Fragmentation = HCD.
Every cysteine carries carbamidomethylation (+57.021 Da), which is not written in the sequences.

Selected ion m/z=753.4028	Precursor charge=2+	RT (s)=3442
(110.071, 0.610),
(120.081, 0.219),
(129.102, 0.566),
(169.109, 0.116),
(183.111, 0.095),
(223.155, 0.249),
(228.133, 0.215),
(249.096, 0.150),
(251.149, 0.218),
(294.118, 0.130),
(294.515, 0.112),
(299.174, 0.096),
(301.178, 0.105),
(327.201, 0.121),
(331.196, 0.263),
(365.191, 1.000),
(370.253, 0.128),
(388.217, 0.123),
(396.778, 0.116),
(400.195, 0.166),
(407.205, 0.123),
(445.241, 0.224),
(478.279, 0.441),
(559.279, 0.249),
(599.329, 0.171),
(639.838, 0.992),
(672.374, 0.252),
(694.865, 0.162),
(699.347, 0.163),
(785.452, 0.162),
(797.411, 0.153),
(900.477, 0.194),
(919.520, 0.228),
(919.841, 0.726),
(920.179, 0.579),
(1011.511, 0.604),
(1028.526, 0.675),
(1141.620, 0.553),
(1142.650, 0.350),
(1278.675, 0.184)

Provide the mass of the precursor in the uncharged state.
The calculation (m/z − 1.00728) × 2 returns 1504.791 Da.

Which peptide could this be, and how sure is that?
VQHIQDILNGGPSK [firm, 99%]

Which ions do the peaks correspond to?
- imm. H, 110.071
- y1-H2O, 129.102
- internal HI-CO, 223.155
- b2, 228.133
- internal HI, 251.149
- y3, 331.196
- b3, 365.191
- y4, 388.217
- y5, 445.241
- b4, 478.279
- y6, 559.279
- y12 2+, 639.838
- y7, 672.374
- y13-H2O 2+, 694.865
- y8, 785.452
- y9, 900.477
- y10-NH3, 1011.511
- y10, 1028.526
- y11, 1141.620
- y12, 1278.675

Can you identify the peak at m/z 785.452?
m/z 785.452 represents y8, namely the last 8 residues (ILNGGPSK), charge 1+.

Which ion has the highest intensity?
The signal at m/z 365.191 corresponds to b3, namely the first 3 residues (VQH), charge 1+.

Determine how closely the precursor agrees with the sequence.
Calculation gives m/z 753.4072, hence an error of -5.8 ppm.